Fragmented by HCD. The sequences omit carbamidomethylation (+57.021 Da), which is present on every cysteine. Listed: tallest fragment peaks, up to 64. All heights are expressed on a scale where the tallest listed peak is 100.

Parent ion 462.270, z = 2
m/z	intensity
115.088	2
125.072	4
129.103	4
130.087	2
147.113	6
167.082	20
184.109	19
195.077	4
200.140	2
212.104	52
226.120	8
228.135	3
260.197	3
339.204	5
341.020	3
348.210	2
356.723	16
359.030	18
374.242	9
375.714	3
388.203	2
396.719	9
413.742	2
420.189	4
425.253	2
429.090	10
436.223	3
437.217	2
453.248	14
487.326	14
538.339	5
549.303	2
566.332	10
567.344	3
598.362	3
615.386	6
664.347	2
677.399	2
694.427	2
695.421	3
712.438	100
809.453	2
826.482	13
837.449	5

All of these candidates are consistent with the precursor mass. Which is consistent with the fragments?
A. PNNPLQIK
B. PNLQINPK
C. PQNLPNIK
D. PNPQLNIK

Answer: D

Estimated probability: 99%
Fragment assignments:
147.11	y1
260.20	y2
374.24	y3
487.33	y4
615.39	y5
712.44	y6
356.72	y6^2
826.48	y7
413.74	y7^2
212.10	b2
437.22	b4
664.35	b6
129.10	y1-18
130.09	y1-17
598.36	y5-17
348.21	y6-17^2
809.45	y7-17
195.08	b2-17
420.19	b4-17
184.11	a2
200.14	internal LN-28
226.12	internal PQ
228.14	internal LN
339.20	internal PQL
453.25	internal NPQL
566.33	internal PQLNI